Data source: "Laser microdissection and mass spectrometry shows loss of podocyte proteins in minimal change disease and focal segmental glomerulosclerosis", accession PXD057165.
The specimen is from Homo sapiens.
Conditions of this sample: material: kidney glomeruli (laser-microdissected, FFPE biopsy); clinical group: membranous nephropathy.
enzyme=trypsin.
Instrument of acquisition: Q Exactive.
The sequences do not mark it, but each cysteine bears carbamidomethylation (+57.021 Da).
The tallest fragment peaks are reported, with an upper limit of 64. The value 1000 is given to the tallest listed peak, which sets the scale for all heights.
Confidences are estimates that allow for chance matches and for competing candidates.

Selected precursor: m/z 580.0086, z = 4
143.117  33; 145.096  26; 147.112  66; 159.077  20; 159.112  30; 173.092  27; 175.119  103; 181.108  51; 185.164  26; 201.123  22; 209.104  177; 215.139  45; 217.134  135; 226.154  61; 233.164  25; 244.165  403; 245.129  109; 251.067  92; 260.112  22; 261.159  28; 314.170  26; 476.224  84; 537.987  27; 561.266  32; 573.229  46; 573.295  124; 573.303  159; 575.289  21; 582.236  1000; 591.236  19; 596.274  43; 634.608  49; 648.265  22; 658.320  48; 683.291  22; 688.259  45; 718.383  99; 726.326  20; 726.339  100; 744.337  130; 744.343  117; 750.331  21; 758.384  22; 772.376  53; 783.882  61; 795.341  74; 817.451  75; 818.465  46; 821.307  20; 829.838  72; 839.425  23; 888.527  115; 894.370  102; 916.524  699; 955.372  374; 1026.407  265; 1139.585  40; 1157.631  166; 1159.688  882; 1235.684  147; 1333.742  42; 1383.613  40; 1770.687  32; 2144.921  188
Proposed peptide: ATPFIECN(deam)GGRGTCHYYANK (moderate, 80%); or another sequence or form (very weak, 20%)
Observed mass: 2316.005 Da
Peak identities: 147.112 is y1 | 261.159 is y2 | 658.320 is y5 | 1383.613 is y12 | 829.838 is y14(2+) | 894.370 is y15(2+) | 683.291 is y17(3+) | 2144.921 is y18 | 173.092 is b2 | 1770.687 is y15-NH3 | 145.096 is a2